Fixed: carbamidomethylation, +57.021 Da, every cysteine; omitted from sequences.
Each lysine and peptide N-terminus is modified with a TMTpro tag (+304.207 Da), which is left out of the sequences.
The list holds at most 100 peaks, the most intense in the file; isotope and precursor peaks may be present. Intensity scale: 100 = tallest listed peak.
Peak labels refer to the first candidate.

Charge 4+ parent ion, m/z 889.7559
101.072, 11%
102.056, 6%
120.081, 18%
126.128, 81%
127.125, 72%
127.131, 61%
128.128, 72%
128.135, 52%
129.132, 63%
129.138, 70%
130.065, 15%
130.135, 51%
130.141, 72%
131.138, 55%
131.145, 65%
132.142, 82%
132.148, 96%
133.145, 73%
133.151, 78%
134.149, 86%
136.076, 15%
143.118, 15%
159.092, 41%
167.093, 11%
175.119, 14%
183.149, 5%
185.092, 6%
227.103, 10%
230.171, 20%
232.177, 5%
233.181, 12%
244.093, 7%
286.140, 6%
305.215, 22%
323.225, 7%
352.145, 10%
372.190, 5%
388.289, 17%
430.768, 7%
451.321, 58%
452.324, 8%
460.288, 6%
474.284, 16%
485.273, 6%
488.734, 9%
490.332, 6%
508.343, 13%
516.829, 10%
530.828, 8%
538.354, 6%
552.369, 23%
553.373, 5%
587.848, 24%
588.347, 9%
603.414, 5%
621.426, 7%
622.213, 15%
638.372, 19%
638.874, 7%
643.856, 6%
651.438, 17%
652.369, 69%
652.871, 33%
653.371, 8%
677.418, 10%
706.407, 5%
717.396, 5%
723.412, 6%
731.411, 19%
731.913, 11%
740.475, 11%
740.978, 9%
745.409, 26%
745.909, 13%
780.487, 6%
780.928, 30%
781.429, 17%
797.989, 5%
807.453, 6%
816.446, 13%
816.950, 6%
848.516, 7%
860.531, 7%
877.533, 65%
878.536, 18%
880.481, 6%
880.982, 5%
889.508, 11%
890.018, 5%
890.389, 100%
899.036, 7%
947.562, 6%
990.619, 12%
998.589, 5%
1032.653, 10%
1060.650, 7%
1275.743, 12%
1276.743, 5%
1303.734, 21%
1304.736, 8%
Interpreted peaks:
451.321	y1 +K
552.369	y2 +T
651.438	y3 +V
780.487	y4 +E
877.533	y5 +P
990.619	y6 +L
740.475	y8++ +GK
797.989	y9++ +D
848.516	y10++ +T
899.036	y11++ +T
998.589	y13++ +AQ
860.531	b5
430.768	b5++
947.562	b6 +S
474.284	b6++
1060.650	b7 +I
530.828	b7++
587.848	b8++ +N
1303.734	b9 +E
652.369	b9++
745.409	b10++ +W
780.928	b11++ +A
816.446	b12++ +A
880.481	b13++ +Q
643.856	b9-NH3++
1032.653	a7
1275.743	a9
227.103	int. PE
244.093	int. NE
372.190	int. AAQT
490.332	int. GK
603.414	int. GKL
706.407	int. TDGK
101.072	imm(Q)
102.056	imm(E)
159.092	imm(W)
305.215	cleaved tag
126.128	tag reporter
127.125	tag reporter
127.131	tag reporter
128.128	tag reporter
128.135	tag reporter
129.132	tag reporter
129.138	tag reporter
130.135	tag reporter
130.141	tag reporter
131.138	tag reporter
131.145	tag reporter
132.142	tag reporter
132.148	tag reporter
133.145	tag reporter
133.151	tag reporter
134.149	tag reporter
452.324	y1 isotope
553.373	y2 isotope
588.347	b8++ isotope
652.871	b9++ isotope
653.371	b9++ 2nd isotope
740.978	y8++ isotope
745.909	b10++ isotope
781.429	b11++ isotope
816.950	b12++ isotope
878.536	y5 isotope
880.982	b13++ isotope
1276.743	a9 isotope
1304.736	b9 isotope
Call: RSALQSINEWAAQTTDGKLPEVTK [confident]
Monoisotopic mass: 3554.9878 Da; Matched intensity: 81%; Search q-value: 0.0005; Protein: Serpin H1 (SERPINH1, P50454); Location: 167-190; Neutral mass: 3554.994 Da

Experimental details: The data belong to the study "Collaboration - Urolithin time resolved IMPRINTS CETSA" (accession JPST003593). organism=Homo sapiens. Time-resolved IMPRINTS-CETSA was used to profile changes in protein thermal stability and abundance in HEK293 cells treated with urolithin. Cells from three biological replicates treated with DMSO or urolithin for 30 min, 2 h, 6 h and 12 h were heated and multiplexed with TMT16 labels, and each multiplex was fractionated before LC-MS. HEK293 cells treated, heat-challenged (IMPRINTS-CETSA), soluble proteins digested, TMT16-labelled, pooled and fractionated offline; fractions analysed by LC-MS/MS on a Q Exactive. Experimental condition: strain: HEK293; material: cells; fraction: 18. Protein digestion was performed with trypsin. Instrument = Q Exactive; fragmentation = HCD.